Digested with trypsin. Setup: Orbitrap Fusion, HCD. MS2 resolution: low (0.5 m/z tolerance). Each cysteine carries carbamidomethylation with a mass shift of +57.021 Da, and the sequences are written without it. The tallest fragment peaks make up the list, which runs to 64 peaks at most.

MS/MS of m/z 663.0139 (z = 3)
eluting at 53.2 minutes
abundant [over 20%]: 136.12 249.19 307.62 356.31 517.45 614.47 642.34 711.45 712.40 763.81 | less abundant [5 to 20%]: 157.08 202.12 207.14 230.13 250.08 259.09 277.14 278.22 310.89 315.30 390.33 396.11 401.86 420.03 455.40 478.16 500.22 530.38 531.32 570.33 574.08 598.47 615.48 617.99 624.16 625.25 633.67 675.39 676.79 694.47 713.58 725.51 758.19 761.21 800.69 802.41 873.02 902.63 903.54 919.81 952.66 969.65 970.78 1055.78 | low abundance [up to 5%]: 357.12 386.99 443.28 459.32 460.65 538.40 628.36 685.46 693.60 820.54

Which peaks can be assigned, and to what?
mz,ion
420.03,y4
517.45,y5 +P
614.47,y6 +P
307.62,y6 2+
711.45,y7 +P
356.31,y7 2+
969.65,y10 +GSN
277.14,b2 +YL
390.33,b3 +L
820.54,b7
538.40,b10 2+ +VVG
459.32,b4-H2O
675.39,b6-NH3
802.41,b7-H2O
902.63,b8-NH3
249.19,a2
136.12,Y immonium
615.48,y6 M+1
712.40,y7 M+1
903.54,b8-NH3 M+1

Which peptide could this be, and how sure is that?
{"YLLSNTQVVGSNPPPGSTR": 0.99}